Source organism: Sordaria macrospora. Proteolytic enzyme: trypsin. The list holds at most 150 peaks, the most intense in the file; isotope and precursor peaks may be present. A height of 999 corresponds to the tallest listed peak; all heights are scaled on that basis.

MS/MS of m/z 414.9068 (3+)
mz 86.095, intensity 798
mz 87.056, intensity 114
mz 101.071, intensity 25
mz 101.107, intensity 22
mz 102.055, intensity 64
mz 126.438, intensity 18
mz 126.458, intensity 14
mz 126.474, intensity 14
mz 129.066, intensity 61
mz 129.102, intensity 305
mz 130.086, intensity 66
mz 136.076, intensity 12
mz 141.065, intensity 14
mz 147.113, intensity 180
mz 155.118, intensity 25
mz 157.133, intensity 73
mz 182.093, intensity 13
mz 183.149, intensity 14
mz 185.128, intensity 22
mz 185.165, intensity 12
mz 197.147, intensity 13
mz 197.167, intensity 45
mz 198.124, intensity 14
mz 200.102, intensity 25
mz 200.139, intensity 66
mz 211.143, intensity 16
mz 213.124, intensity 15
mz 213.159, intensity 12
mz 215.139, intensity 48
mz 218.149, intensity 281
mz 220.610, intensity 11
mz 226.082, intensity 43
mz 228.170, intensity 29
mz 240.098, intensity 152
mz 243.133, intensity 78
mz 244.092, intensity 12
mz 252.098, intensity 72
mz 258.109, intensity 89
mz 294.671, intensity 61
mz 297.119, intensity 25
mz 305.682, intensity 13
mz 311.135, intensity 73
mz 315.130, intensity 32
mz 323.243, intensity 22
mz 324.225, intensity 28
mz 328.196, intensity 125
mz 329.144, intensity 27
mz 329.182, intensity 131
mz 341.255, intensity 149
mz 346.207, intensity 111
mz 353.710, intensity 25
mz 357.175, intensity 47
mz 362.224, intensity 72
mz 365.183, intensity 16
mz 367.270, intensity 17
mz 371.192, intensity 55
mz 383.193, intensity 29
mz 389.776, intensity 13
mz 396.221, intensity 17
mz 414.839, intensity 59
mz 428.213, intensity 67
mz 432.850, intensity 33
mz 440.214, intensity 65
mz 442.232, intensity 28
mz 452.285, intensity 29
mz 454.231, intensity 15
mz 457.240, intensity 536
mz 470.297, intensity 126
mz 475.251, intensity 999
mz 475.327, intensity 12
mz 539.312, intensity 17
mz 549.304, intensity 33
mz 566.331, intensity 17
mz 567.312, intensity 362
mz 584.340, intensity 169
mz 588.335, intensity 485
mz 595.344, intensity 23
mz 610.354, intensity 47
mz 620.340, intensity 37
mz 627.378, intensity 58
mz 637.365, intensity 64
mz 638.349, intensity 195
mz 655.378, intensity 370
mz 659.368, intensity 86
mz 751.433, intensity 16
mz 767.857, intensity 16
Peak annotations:
147.11 y(1) +K
218.15 y(2) +A
346.21 y(3) +Q
475.25 y(4) +E
588.34 y(5) +I
294.67 y(5)++
659.37 y(6) +A
228.17 b(2) +KV
341.26 b(3) +I
470.30 b(4) +E
584.34 b(5) +N
655.38 b(6) +A
328.20 b(6)++
129.10 y(1)-H2O
130.09 y(1)-NH3
200.14 y(2)-H2O
329.18 y(3)-NH3
457.24 y(4)-H2O
211.14 b(2)-NH3
323.24 b(3)-H2O
324.23 b(3)-NH3
452.29 b(4)-H2O
566.33 b(5)-H2O
567.31 b(5)-NH3
637.37 b(6)-H2O
638.35 b(6)-NH3
751.43 b(7)-NH3
101.11 a(1)
627.38 a(6)
157.13 internal AI-CO
185.13 internal AI
185.17 internal VI-CO
200.10 internal QA
213.16 internal VI
215.14 internal IE-CO
226.08 internal EN-H2O
240.10 internal EQ-H2O
243.13 internal IE
244.09 internal EN
258.11 internal EQ
297.12 internal ENA-H2O
311.14 internal EQA-H2O
315.13 internal ENA
329.14 internal EQA
357.18 internal IEN
371.19 internal IEQ
428.21 internal IENA
442.23 internal AIEQ
86.10 immonium L/I
87.06 immonium N
101.07 immonium Q
102.06 immonium E
Candidates:
* KVIENAIEQAK (99%)
Mods: none
Chemical formula: C54H95N15O18
Error: +0.5 ppm
Cleavages seen: 9 of 10
Species: Sordaria macrospora
Observed mass: 1241.699 Da